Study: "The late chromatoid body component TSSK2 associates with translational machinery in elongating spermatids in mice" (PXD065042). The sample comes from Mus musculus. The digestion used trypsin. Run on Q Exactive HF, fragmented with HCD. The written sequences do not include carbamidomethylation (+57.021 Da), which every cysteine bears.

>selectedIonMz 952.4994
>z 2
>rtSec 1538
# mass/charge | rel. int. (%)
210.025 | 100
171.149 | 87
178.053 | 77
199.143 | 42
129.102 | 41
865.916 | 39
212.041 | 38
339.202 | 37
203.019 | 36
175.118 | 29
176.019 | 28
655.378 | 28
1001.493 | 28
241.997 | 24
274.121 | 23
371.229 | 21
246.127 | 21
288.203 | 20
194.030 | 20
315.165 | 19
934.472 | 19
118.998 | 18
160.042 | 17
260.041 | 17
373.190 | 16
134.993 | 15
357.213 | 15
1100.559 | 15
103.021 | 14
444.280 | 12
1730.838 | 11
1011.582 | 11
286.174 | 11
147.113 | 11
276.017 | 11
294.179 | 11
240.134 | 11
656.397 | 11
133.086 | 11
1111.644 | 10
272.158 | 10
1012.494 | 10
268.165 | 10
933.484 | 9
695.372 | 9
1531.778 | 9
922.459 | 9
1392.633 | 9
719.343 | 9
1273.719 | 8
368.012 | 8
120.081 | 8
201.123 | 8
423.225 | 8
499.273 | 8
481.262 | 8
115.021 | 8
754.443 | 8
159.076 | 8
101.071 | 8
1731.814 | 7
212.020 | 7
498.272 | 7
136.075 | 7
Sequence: CLVEEYVEKVPNPSLK (90%)
Error: +4.3 ppm
Intensity explained: 15%
Source protein: Mapk-regulated corepressor-interacting protein 1 (Mcrip1, Q3UGS4)
Protein positions: 61-76
Species: Mus musculus
Measured neutral mass: 1902.984 Da
Residues whose order the peaks leave open: C1-L2, Y6-V7, E8-K9, P11-N12, P13-L15
Fragment annotation:
| m/z | ion |
|---|---|
| 129.102 | y_1-H2O |
| 136.075 | Imm-Y |
| 147.113 | y_1 |
| 246.127 | a_2 |
| 274.121 | b_2 |
| 373.190 | b_3 |
| 444.280 | y_4 |
| 655.378 | y_6 |
| 754.443 | y_7 |
| 1011.582 | y_9 |
| 1273.719 | y_11 |